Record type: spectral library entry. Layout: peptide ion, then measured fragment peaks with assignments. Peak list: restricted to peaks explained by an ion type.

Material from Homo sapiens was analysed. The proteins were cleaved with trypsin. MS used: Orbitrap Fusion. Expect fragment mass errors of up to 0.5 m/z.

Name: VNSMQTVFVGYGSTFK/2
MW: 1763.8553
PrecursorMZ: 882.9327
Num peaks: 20
136.20 22 imm. Y
147.05 19 y1
186.26 25 a2
214.29 43 b2
283.17 35 b3-H2O
294.30 19 y2
301.24 92 b3
395.39 26 y3
414.23 18 b4-H2O
482.27 23 y4
539.20 34 y5
643.29 18 b6-H2O
759.38 100 y7
858.56 47 y8
859.75 25 y8 isotope
890.35 18 b8-NH3
1005.48 84 y9
1104.54 30 y10
1205.62 33 y11
1206.56 17 y11 isotope
How sure: 99%